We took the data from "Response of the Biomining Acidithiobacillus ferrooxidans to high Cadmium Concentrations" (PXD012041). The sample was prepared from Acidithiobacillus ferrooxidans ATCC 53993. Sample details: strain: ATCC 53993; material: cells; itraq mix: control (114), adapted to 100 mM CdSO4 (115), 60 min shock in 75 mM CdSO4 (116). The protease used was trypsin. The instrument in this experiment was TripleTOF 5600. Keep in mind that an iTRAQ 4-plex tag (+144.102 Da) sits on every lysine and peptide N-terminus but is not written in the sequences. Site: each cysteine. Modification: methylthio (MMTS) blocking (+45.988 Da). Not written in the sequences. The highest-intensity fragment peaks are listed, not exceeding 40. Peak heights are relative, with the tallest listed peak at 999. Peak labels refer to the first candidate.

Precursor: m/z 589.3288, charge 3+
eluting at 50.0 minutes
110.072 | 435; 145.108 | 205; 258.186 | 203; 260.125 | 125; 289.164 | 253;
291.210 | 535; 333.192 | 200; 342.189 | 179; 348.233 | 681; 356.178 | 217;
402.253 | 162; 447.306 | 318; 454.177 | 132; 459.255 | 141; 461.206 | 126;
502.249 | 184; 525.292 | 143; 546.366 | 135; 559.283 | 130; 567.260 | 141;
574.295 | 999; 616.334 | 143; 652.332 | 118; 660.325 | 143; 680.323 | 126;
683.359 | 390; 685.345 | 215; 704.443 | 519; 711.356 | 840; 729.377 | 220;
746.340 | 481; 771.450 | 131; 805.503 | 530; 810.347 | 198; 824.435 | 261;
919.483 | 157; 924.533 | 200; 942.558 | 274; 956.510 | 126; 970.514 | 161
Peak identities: 291.210 [y(1) +K] | 348.233 [y(2) +G] | 447.306 [y(3) +V] | 546.366 [y(4) +V] | 704.443 [y(6) +GT] | 805.503 [y(7) +T] | 942.558 [y(8) +H] | 402.253 [b(3) +LSG] | 574.295 [b(5) +GD] | 711.356 [b(6) +H] | 356.178 [b(6)++] | 824.435 [b(7) +L] | 924.533 [y(8)-H2O] | 729.377 [b(14)-H2O++] | 683.359 [a(6)] | 260.125 [internal-TGT] | 110.072 [immonium H] | 145.108 [whole tag]
Top candidate: LSGGDHLHTGTVVGK
Reliability: secure
Modified residues: only the fixed ones; Elemental formula: C71[13C]6H128N22[15N]2O23; Calculated monoisotopic mass: 1764.9726 Da; Matched intensity: 65%; Bond coverage: 10 of 14; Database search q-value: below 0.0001; Protein match: Ribulose bisphosphate carboxylase large chain 1 (cbbL1, P0C916); Organism: Acidithiobacillus ferrooxidans; Residues whose order the peaks leave open: L1-G3, G4-D5, G10-T11